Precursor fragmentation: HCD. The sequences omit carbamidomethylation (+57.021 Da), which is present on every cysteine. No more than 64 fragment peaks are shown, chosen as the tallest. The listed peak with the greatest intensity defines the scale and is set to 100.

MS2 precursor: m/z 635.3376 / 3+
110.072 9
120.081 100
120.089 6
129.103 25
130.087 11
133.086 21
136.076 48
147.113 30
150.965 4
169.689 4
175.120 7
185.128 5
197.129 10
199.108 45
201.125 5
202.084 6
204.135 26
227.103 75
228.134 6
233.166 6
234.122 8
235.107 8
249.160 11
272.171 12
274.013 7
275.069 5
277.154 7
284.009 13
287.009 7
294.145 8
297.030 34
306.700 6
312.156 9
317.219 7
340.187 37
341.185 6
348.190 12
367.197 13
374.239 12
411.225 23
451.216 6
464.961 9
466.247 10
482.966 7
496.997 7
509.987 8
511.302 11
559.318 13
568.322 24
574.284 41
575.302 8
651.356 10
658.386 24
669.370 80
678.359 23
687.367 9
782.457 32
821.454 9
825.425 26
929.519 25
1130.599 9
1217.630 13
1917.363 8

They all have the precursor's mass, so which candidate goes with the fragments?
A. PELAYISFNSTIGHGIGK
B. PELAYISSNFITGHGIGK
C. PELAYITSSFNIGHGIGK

Option B: PELAYISSNFITGHGIGK. Matched b and y ions: 14 for A, 16 for B and 12 for C.

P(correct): 99%
Labelled peaks: 110.07 immonium H, 120.08 immonium F, 129.10 y1-H2O, 130.09 y1-NH3, 136.08 immonium Y, 147.11 y1, 185.13 int. LA, 199.11 a2, 201.13 int. IS, 202.08 int. SN, 204.14 y2, 227.10 b2, 228.13 int. GIG, 235.11 int. AY, 249.16 int. YI-CO, 277.15 int. YI, 317.22 y3, 340.19 b3, 348.19 int. LAY, 374.24 y4, 411.23 b4, 451.22 int. YISS, 511.30 y5, 568.32 y6, 574.28 b5, 651.36 y7-H2O, 669.37 y7, 687.37 b6, 782.46 y8, 929.52 y9, 1130.60 y11, 1217.63 y12